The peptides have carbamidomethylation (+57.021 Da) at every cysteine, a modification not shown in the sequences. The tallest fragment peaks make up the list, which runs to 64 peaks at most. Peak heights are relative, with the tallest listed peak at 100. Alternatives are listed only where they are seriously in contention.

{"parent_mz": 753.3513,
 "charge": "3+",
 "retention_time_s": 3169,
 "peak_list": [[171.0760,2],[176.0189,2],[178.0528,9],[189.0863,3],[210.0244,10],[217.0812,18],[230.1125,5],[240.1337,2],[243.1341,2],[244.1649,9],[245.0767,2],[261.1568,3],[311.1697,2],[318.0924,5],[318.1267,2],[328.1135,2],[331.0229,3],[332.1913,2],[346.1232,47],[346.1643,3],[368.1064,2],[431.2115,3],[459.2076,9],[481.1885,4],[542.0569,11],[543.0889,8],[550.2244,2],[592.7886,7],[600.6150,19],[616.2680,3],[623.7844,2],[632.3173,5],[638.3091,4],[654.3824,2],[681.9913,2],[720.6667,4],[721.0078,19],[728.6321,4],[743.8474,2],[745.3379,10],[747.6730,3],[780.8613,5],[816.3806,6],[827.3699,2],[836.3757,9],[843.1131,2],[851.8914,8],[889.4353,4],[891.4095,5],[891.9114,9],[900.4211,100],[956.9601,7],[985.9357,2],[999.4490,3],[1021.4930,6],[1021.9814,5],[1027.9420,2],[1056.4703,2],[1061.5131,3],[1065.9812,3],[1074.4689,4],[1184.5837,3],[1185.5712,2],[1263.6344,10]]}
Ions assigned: y3 261.16, y4 332.19, y12 1184.58, y12(2+) 592.79, y15(2+) 745.34, y16(2+) 780.86, y17(2+) 816.38, y18(2+) 851.89, y19(2+) 900.42, y20(2+) 956.96, y20(3+) 638.31, y21(2+) 1021.49, b2 217.08, b3 346.12, b4 459.21, b11 1074.47, b20(2+) 999.45, b21(2+) 1027.94, b22(2+) 1056.47, y19-H2O(2+) 891.41, y19-NH3(2+) 891.91, b3-H2O 328.11, a2 189.09, a3 318.13, a4 431.21, precursor-NH3(3+) 747.67, int PAA 240.13, int EL 243.13, int DE 245.08, int PAAA 311.17
Best candidate: TDELPAAAPADSAREHGSQAGGK with a sodium ion in place of a proton (+21.982 Da) (unlocalised)
How sure: probable
Source protein: Clustered mitochondria protein homolog (Cluh, A0A0R4J140); Residues: 5-27; Neutral mass: 2257.032 Da

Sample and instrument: Species listed for the study: Homo sapiens and Mus musculus. Cleavage enzyme: trypsin. The data come from Q Exactive.